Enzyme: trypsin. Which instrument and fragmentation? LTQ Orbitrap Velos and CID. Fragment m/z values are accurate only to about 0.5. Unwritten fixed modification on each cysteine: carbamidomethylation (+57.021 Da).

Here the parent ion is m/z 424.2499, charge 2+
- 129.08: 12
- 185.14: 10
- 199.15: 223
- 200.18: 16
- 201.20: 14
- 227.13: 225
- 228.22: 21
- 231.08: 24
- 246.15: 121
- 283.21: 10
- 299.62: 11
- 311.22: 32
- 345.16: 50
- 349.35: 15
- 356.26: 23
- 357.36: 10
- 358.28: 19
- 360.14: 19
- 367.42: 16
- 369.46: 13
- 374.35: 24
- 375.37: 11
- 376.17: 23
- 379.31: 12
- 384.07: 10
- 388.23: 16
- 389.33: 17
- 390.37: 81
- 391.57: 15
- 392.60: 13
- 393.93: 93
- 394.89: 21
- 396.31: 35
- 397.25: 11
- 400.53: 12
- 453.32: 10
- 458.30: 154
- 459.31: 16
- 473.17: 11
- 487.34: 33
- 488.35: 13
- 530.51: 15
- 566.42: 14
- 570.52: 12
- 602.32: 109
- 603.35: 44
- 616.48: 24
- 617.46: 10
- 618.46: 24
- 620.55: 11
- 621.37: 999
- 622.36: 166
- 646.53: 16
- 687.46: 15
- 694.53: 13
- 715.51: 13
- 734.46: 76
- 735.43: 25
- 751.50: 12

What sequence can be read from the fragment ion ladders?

Precursor m/z = 424.2499, charge = 2+, neutral mass = 846.485 Da.

y ladder, starting at 19.018 for water plus a proton, read from the C-terminus:
y2 246.15: +227.13 = a gap that fits A + R, or K/Q + V, or L/I + N (order open)
y4 458.30: +212.15 = a gap that fits D + P, or L/I + V (order open)
y5 621.37: +163.07 = Y
y6 734.46: +113.09 = L/I
Last y ion to whole peptide (MH+): 113.03 = L/I

b series (read from the N-terminus; start 1.007, a proton):
b2 227.13: +226.12 = a gap that fits E + P, or L/I + L/I (order open)
b3 390.37: +163.24 = Y
b4 487.34: +96.97 = P
b5 602.32: +114.98 = D
From the last b ion up to MH+ less water: 227.16 = a gap that fits A + R, or K/Q + V, or L/I + N (order open)

Putting the steps together: LLYPD[227.13]. This is not a full sequence. Each L may be isoleucine.

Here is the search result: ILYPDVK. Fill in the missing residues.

The gap of 227.13 is VK, calculated 227.163.
Calculated mass 846.485 Da; observed 846.485 Da.

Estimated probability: 99%
Assigned peaks: 199.15 = a2, 227.13 = b2, 246.15 = y2, 311.22 = y5²⁺, 390.37 = b3, 391.57 = b3 M+1, 458.30 = y4, 459.31 = y4 M+1, 487.34 = b4, 488.35 = b4 M+1, 602.32 = b5, 621.37 = y5, 622.36 = y5 M+1, 734.46 = y6, 735.43 = y6 M+1